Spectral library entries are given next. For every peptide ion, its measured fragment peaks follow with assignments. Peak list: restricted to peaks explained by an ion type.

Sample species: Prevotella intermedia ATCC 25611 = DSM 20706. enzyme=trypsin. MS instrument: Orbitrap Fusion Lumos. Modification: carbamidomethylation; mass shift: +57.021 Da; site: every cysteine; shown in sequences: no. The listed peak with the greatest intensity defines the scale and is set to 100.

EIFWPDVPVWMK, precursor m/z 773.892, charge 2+
120.081 44 immonium F
147.113 7 y1
159.092 38 immonium W
197.129 9 internal-VP
213.087 5 internal-PD
215.139 39 a2
225.124 6 b2-H2O
243.134 56 b2
278.154 3 y2
306.160 20 internal-FW-CO
312.156 12 internal-PDV
334.156 11 internal-FW
372.193 9 b3-H2O
383.208 12 internal-PVW
390.203 23 b3
409.209 4 internal-PDVP
464.234 20 y3
486.256 8 y8²⁺
508.277 8 internal-PDVPV
514.248 6 internal-PVWM
548.288 3 a4
558.271 5 b4-H2O
576.282 7 b4
660.355 54 y5
694.357 13 internal-PDVPVW
759.424 20 y6
971.502 100 y8
1157.581 12 y9
1304.646 6 y10
How sure: 0.99